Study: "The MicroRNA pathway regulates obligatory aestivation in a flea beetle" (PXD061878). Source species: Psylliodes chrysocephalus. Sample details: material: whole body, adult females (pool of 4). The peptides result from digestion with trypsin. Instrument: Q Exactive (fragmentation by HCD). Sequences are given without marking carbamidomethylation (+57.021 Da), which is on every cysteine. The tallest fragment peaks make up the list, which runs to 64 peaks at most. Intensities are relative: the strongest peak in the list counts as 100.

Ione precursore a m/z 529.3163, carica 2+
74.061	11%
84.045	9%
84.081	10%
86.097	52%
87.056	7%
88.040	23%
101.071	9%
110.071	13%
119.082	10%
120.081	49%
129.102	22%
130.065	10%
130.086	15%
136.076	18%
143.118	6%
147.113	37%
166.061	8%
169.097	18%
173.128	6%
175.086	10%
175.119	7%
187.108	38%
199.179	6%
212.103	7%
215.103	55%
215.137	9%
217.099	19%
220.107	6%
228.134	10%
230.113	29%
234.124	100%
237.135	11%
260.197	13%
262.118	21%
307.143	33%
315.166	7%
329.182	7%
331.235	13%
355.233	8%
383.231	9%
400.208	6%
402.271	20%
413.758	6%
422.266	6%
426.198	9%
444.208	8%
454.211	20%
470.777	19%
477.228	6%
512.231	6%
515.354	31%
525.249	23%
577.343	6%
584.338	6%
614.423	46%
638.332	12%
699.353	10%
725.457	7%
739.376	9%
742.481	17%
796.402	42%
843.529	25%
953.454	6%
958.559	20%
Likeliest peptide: VDTQVLAAIK
Certainty: 99%
Molecular formula: C47H84N12O15
Calculated mass: 1056.6179 Da
Precursor error: +0.1 ppm
Matched intensity: 48%
Protein: 60S ribosomal protein L6 (PSYICH_LOCUS9809, A0A9P0D5C6)
Position in protein: 225-234
Species: Psylliodes chrysocephalus
Order not fixed by the main ion series: none
Interpreted peaks: [(74.061, "T immonium"), (84.045, "Q-NH3 immonium"), (84.081, "K-NH3 immonium"), (86.097, "L/I immonium"), (88.040, "D immonium"), (101.071, "Q immonium"), (129.102, "y1-H2O+"), (130.086, "y1-NH3+"), (147.113, "y1+"), (187.108, "a2+"), (215.103, "b2+"), (260.197, "y2+"), (329.182, "internal TQV"), (331.235, "y3+"), (355.233, "internal VLAA"), (402.271, "y4+"), (413.758, "y8-NH3++"), (422.266, "y8++"), (426.198, "b4-H2O+"), (444.208, "b4+"), (470.777, "y9-H2O++"), (515.354, "y5+"), (614.423, "y6+"), (725.457, "y7-NH3+"), (742.481, "y7+"), (843.529, "y8+"), (958.559, "y9+")]
Looks chimeric with: NFGTLAFCK [z=2] - b2+ 262.118, y2+ 307.143, y3+ 454.211, y4+ 525.249, y5+ 638.332, y6+ 739.376, y7+ 796.402